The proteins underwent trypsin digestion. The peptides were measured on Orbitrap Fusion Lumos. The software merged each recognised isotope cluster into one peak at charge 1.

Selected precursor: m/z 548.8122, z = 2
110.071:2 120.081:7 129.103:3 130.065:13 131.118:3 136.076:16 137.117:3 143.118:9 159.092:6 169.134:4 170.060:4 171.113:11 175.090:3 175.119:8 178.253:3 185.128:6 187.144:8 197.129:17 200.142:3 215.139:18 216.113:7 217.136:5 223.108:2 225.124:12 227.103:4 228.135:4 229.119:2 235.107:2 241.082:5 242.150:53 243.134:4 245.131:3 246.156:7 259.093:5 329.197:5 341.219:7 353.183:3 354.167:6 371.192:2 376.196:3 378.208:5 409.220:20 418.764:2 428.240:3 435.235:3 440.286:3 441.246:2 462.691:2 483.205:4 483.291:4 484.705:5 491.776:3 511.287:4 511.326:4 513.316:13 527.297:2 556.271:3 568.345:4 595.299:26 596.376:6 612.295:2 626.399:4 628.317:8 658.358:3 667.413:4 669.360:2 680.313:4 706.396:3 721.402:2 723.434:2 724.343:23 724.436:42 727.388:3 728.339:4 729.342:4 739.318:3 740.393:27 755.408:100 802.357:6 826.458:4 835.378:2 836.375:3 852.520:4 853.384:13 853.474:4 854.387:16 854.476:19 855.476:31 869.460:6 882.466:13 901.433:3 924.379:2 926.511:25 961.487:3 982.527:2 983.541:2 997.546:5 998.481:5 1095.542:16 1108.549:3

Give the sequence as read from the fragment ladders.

Precursor (2+) at m/z 548.8122: neutral mass 1095.610 Da.

The y series goes from the C-terminus, and its starting value is water plus a proton (19.018):
y1 185.128: +166.110 = R(+10.01)
y? 483.291: +298.163 = a gap, not read here
y? 596.376: +113.085 = L/I
y? 667.413: +71.037 = A
y? 724.436: +57.023 = G
y? 855.476: +131.040 = M
y? 926.511: +71.035 = A
y? 997.546: +71.035 = A
Delta (MH+ - last y): 99.07 = V

b series, N-terminal residue first, counted from a proton (1.007):
b2 171.113: +170.106 = possibly A + V, or G + L/I (order not shown)
b3 242.150: +71.037 = A

What the steps support is VAAMGAL<gap 298.163>R[Label:13C(6)15N(4)]; they leave the rest open. I and L are not distinguished.

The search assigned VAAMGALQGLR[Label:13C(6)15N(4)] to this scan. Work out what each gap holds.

298.163 Da is QGL, whose residues add up to 298.164.
The peptide's calculated mass is 1095.610 Da.

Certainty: 99%
Peak labels: {"143.118": "a2", "171.113": "b2", "185.128": "y1", "242.150": "b3", "428.240": "y8++", "483.291": "y4", "596.376": "y5", "667.413": "y6", "724.436": "y7", "855.476": "y8", "926.511": "y9", "997.546": "y10"}